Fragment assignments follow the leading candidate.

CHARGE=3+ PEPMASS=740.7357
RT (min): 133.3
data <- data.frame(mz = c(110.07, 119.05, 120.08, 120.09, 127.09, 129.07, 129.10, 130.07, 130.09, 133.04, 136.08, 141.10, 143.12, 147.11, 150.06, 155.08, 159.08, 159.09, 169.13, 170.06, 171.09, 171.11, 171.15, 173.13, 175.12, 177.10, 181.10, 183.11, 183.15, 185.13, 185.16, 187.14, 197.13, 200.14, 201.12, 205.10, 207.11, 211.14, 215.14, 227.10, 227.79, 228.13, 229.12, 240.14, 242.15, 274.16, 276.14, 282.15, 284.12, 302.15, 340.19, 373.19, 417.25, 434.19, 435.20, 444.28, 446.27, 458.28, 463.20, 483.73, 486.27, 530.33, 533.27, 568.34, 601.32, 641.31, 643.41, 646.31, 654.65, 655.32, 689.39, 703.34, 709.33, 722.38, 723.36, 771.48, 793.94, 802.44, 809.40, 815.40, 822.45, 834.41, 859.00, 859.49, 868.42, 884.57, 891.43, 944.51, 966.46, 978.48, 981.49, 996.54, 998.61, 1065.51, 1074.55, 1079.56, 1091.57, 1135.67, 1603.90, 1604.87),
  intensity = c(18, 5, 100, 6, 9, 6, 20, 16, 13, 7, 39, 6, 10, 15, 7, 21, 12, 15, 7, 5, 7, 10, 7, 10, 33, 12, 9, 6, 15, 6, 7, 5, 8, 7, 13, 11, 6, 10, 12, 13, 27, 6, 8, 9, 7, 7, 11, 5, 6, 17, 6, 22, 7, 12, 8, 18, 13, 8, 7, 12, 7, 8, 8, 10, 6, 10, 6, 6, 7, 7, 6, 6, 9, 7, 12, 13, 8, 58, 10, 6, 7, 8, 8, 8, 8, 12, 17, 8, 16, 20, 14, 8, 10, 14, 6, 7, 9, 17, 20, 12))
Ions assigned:
  175.12 y1 +R
  417.25 y3 +IE
  530.33 y4 +L
  643.41 y5 +L
  771.48 y6 +Q
  884.57 y7 +L
  998.61 y8 +N
  1135.67 y9 +H
  568.34 y9++
  689.39 y11++ +LE
  1603.90 y13 +PE
  802.44 y13++
  859.00 y14++ +L
  996.54 y17++ +GFA
  793.94 y13-NH3++
  276.14 internal-GFA
  302.15 internal-PGF
  373.19 internal-PGFA
  486.27 internal-PGFAL
  110.07 immonium H
  120.08 immonium F
Peptide candidates:
1) MPGFALPELEHNLQLLIER | 99%
Chemical formula: C101H162N26O28S; Calculated mass: 2219.1773 Da; Precursor error: +3.6 ppm; Matched intensity: 33%; Bond coverage: 12 of 18; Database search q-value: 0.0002; Protein: Tuftelin-interacting protein 11 (Tfip11, Q9ERA6); Species: Mus musculus; Measured neutral mass: 2219.185 Da

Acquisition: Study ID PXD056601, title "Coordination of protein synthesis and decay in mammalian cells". Taxonomy: Mus musculus. Digest: trypsin. MS2 spectra: HCD, acquired on Orbitrap Exploris 480.